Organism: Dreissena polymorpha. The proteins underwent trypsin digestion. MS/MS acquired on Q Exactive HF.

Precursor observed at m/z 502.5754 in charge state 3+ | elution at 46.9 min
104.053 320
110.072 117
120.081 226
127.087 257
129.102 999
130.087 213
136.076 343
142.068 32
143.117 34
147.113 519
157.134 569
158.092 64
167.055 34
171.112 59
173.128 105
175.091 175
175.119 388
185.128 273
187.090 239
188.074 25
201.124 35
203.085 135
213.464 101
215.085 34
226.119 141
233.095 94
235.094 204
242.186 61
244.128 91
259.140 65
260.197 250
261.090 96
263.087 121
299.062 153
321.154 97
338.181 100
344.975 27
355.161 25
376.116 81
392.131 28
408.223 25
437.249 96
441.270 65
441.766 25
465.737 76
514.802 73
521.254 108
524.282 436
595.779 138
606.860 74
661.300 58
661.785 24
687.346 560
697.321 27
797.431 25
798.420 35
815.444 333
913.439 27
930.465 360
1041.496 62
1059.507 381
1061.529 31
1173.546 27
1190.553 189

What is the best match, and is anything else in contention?
LAMMEDKYSVYR 0.99

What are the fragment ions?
{"104.05": "Imm-M", "136.08": "Imm-Y", "157.13": "a2", "158.09": "y1-17", "175.09": "int AM-28", "175.12": "y1", "185.13": "b2", "203.09": "int AM", "233.10": "int ME-28", "235.09": "int MM-28", "244.13": "int DK", "261.09": "int ME", "263.09": "int MM", "321.15": "y2-17", "338.18": "y2", "376.12": "int MED", "392.13": "int MME", "408.22": "y6^2", "437.25": "y3", "465.74": "y7^2", "521.25": "y8-18^2", "524.28": "y4", "595.78": "y9^2", "661.30": "y10^2", "687.35": "y5", "797.43": "y6-18", "798.42": "y6-17", "815.44": "y6", "913.44": "y7-17", "930.47": "y7", "1041.50": "y8-18", "1059.51": "y8", "1190.55": "y9"}

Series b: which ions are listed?
b2.

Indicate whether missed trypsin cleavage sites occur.
The number of missed sites is 1: after K7.

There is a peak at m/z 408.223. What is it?
Ion y6^2 is the peak at m/z 408.223: the last 6 residues (KYSVYR), charge 2+.